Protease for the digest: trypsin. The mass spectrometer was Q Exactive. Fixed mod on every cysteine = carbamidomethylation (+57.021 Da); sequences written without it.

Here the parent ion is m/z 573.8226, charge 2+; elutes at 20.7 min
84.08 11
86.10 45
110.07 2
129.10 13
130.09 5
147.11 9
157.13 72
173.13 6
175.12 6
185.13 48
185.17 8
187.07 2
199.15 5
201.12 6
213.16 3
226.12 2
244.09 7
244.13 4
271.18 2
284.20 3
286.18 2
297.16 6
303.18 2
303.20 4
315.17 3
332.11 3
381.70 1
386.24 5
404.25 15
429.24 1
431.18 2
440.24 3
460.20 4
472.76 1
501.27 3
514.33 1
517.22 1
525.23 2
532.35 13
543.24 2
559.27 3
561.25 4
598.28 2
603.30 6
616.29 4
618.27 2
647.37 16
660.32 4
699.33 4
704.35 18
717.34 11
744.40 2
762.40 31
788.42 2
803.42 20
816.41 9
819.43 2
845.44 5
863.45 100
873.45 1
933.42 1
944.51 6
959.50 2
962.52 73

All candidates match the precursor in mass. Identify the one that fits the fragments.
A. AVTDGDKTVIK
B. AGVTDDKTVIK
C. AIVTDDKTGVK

C, i.e. AIVTDDKTGVK. Compare the matched b and y ions: 1 for A, 1 for B and 11 for C.

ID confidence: 0.99
Matched peaks:
863.45,y_8+
962.52,y_9+
157.13,a_2+
185.13,b_2+
86.10,imm(L/I)
762.40,y_7+
647.37,y_6+
404.25,y_4+
129.10,y_1-H2O+
532.35,y_5+
84.08,imm(K-NH3)
147.11,y_1+
185.17,int(IV-CO)
944.51,y_9-H2O+
173.13,int(VT-CO)
201.12,int(VT)
130.09,y_1-NH3+
845.44,y_8-H2O+
386.24,y_4-H2O+
303.20,y_3+
244.13,int(DK)
460.20,int(TDDK)
284.20,b_3+
213.16,int(IV)
332.11,int(TDD)
286.18,y_3-NH3+
744.40,y_7-H2O+
431.18,int(VTDD)
381.70,y_7++
472.76,y_9-H2O++
514.33,y_5-H2O+